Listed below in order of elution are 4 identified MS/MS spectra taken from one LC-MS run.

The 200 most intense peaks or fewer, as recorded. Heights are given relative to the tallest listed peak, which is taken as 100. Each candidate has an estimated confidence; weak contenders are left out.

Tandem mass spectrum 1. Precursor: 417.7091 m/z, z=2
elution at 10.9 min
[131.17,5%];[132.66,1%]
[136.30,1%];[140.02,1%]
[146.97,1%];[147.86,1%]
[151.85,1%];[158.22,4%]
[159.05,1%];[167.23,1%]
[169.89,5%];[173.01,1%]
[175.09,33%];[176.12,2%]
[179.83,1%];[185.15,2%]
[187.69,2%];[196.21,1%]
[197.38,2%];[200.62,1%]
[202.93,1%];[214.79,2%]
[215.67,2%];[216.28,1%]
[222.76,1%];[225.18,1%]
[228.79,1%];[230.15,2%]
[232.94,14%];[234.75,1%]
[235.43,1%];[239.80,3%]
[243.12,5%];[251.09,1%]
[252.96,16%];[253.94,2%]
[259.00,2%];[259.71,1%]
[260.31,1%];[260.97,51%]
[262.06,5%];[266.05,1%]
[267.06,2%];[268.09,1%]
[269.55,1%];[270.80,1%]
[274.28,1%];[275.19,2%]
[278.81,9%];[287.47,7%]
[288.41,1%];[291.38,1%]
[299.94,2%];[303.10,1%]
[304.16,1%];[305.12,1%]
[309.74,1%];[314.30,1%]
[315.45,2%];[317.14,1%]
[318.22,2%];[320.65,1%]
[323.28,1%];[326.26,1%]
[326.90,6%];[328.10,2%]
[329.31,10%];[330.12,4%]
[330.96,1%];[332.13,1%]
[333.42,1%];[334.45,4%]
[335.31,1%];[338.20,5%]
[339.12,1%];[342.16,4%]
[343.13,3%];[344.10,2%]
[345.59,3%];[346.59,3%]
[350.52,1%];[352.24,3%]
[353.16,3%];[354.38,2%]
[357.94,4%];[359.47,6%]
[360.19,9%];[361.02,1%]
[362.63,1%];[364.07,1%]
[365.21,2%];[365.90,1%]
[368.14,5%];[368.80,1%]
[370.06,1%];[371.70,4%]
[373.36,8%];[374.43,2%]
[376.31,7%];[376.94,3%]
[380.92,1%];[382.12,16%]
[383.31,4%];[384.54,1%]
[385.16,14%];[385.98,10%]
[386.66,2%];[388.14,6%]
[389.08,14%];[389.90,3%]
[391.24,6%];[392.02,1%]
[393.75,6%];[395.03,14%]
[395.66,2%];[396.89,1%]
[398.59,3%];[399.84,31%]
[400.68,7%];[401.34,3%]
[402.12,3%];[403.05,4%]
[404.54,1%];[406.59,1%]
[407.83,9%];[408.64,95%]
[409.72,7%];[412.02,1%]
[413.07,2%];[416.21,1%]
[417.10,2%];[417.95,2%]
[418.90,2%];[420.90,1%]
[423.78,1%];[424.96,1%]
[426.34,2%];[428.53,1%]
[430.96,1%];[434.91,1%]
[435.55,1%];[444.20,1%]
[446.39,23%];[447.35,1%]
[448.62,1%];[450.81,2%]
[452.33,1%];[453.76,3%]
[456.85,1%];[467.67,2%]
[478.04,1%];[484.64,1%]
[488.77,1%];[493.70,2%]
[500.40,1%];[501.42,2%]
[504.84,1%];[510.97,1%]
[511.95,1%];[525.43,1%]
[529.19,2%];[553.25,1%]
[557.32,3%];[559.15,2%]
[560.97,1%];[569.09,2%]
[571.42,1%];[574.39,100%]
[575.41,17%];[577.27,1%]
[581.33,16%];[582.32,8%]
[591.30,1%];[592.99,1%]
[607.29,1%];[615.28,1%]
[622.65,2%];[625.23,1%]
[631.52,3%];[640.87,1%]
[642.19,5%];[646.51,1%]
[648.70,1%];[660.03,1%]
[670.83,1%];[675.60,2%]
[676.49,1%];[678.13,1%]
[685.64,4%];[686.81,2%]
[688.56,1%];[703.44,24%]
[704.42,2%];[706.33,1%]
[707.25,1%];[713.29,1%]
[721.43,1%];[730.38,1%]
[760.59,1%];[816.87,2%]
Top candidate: MEQGTIR
P(correct): 90%
Calculated mass: 833.4065 Da; Backbone bonds with an ion: 4 of 6; Protein match: Pyridoxal 5'-phosphate synthase subunit PdxS (pdxS, A0ABQ0E4Z6); Protein positions: 1-7
Assigned peaks: y5 = 574.39 | precursor-H2O^2 = 408.64 | b2 = 260.97 | y1 = 175.09 | y6 = 703.44 | y4 = 446.39 | y5+i = 575.41 | a2 = 232.94 | b3 = 389.08 | y5-H2O^2 = 278.81 | b2-H2O = 243.12 | y5-NH3 = 557.32 | b3+i = 389.90 | b5-H2O = 529.19 | y6+i = 704.42 | y4+i = 447.35

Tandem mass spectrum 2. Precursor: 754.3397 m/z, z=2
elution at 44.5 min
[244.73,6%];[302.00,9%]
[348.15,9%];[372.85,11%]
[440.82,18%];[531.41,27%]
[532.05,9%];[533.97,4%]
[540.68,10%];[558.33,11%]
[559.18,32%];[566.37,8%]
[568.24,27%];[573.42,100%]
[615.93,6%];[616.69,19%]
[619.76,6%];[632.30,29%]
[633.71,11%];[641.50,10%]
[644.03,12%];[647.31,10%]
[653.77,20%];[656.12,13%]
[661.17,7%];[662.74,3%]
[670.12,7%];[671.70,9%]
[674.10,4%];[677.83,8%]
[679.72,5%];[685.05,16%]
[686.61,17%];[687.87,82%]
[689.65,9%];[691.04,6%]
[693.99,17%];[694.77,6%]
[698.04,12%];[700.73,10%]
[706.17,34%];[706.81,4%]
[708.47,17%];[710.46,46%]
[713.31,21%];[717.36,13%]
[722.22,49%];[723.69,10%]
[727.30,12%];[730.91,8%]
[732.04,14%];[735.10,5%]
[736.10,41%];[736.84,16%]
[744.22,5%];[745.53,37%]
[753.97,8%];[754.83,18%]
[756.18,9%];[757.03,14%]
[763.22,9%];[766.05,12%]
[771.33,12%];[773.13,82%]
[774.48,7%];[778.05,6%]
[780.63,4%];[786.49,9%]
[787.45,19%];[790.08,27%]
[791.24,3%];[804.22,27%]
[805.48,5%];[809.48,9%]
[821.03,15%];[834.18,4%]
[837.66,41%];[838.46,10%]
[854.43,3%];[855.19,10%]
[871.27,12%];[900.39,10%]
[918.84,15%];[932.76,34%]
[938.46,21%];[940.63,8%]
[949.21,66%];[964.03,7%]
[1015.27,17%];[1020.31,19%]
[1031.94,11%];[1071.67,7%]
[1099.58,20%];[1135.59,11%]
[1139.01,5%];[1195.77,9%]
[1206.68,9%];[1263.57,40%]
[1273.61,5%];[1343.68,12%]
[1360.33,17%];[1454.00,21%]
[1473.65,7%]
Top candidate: LMGADAM[Oxidation]DNPDTLK
P(correct): 99%
Calculated mass: 1506.6694 Da; Backbone bonds with an ion: 7 of 13; Protein match: ABC transporter substrate-binding protein (Defa_13500, A0ABQ0E841); Protein positions: 248-261
Assigned peaks: y5 = 573.42 | y8 = 949.21 | y12 = 1263.57 | precursor-H2O^2 = 745.53 | b7 = 706.17 | b6 = 559.18 | y12^2 = 632.30 | y10^2 = 568.24 | y9 = 1020.31 | b10-NH3 = 1015.27 | y10 = 1135.59 | y11 = 1206.68 | b3 = 302.00

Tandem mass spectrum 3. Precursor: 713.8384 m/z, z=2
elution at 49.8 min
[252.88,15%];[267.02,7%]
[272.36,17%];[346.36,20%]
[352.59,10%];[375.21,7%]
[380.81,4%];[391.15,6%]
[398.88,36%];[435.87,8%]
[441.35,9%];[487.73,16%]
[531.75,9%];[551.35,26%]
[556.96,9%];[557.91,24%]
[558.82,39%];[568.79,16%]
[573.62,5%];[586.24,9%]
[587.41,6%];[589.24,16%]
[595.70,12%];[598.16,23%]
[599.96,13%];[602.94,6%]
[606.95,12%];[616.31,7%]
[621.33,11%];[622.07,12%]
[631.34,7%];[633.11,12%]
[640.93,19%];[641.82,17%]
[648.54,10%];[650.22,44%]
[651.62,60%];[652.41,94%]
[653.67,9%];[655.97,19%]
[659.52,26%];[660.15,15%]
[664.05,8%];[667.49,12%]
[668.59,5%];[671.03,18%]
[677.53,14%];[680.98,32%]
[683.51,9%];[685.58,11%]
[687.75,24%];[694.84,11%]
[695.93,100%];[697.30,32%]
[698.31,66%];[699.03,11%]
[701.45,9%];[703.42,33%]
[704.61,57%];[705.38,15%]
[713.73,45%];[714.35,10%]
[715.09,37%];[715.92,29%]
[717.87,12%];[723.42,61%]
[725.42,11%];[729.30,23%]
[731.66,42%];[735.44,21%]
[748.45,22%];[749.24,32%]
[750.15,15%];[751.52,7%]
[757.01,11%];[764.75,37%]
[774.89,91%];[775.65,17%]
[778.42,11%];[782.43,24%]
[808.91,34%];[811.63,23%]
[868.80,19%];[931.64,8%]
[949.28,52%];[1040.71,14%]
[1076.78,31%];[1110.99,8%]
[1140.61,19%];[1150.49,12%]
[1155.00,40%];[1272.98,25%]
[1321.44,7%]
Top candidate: TDMDQIAPPADPR
P(correct): 85%
Alternative assignments: anything else - 15%
Calculated mass: 1425.6558 Da; Backbone bonds with an ion: 4 of 12; Protein match: Formate dehydrogenase-N subunit alpha (fdnG, A0ABQ0EAL2); Protein positions: 864-876
Assigned peaks: y6 = 652.41 | y7 = 723.42 | y2 = 272.36 | b10 = 1040.71

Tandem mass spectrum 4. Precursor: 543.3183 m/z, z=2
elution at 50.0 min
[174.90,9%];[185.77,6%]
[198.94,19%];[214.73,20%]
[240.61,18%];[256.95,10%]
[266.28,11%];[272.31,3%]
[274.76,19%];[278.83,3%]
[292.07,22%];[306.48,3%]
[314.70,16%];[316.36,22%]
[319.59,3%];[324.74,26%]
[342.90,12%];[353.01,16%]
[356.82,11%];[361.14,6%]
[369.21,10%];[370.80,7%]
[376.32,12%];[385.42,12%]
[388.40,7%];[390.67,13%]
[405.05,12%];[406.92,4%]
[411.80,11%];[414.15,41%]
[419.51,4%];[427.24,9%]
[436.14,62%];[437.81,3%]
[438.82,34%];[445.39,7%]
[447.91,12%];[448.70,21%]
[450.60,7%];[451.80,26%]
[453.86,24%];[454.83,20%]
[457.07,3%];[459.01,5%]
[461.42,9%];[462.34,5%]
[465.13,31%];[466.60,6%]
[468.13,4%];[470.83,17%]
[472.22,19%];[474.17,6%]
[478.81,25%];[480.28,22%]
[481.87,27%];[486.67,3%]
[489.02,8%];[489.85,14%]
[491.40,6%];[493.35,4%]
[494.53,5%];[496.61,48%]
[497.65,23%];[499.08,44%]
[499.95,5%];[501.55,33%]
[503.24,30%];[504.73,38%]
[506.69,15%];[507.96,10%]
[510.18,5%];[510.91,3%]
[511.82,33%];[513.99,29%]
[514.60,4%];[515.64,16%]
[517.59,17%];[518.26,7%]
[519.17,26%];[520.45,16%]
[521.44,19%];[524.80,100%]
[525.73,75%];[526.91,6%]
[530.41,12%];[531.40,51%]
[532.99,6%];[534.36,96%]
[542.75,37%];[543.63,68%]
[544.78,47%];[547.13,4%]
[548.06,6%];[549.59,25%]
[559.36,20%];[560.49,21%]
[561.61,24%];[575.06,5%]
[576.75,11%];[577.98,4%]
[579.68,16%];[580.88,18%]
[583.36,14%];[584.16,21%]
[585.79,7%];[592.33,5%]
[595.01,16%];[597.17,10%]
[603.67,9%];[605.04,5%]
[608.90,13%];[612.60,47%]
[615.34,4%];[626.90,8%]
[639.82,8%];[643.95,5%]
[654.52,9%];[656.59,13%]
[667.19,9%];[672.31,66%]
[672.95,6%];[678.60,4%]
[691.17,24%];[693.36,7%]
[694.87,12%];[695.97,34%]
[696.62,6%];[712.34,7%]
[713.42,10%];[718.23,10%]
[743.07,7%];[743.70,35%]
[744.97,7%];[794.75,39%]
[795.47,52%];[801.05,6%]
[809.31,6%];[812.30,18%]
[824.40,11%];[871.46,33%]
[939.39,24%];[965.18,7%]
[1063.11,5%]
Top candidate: LTQAGLEVVR
P(correct): 98%
Calculated mass: 1084.6241 Da; Backbone bonds with an ion: 7 of 9; Protein match: Phosphoglycerate dehydrogenase (Defa_25000, A0ABQ0EBJ3); Protein positions: 21-30
Assigned peaks: precursor-H2O^2 = 534.36 | y6 = 672.31 | y8^2 = 436.14 | b4 = 414.15 | y8 = 871.46 | b6 = 584.16 | b8 = 812.30 | b7 = 713.42 | y1 = 174.90 | y5 = 615.34

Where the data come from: Derived from Desulfovibrio falkowii. The proteins were cleaved with trypsin. Fragmentation: CID; instrument: LTQ Orbitrap. Fragment m/z values are accurate only to about 0.5.